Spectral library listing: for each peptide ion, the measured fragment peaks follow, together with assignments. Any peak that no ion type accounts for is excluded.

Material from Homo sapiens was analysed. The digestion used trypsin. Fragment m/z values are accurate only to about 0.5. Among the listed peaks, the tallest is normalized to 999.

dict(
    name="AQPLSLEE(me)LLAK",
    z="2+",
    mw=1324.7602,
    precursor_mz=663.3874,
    mzs=[331.2, 497.1, 563.9, 587.3, 654.1, 716.4, 829.4, 882.3, 916.6, 995.4, 1108.4, 1126.5, 1127.4],
    intensities=[20, 33, 896, 30, 83, 45, 34, 20, 95, 46, 100, 999, 91],
    ion=["y3", "b5", "y10^2+", "y5", "prec-18^2+", "y6", "y7", "b8", "y8", "b9", "b10", "y10", "y10 isotope"]
)
Estimated probability: 0.90

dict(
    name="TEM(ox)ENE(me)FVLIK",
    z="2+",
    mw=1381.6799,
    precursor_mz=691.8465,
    mzs=[231.1, 260.1, 373.3, 374.2, 378.3, 472.4, 577.0, 619.4, 621.3, 683.1, 747.4, 762.5, 763.5, 764.5, 876.4, 877.5, 911.5, 992.3, 993.5, 994.5, 1005.7, 1006.5, 1010.5, 1011.5, 1106.6, 1123.4, 1152.6, 1153.6, 1218.6, 1219.5, 1220.5, 1236.7, 1237.6],
    intensities=[56, 48, 187, 33, 16, 95, 999, 114, 49, 236, 24, 82, 34, 47, 167, 94, 27, 51, 123, 31, 184, 140, 123, 33, 57, 84, 263, 182, 42, 49, 35, 143, 94],
    ion=["b2", "y2", "y3", "y3 isotope", "b3", "y4", "y9^2+", "y5", "b5", "prec-18^2+", "b6-17", "y6", "y6 isotope", "b6", "y7", "y7 isotope", "b7", "b8-18", "b8-17", "b8-17 isotope", "y8", "y8 isotope", "b8", "b8 isotope", "b9-17", "b9", "y9", "y9 isotope", "b10-18", "b10-17", "b10-17 isotope", "b10", "b10 isotope"]
)
Estimated probability: 0.90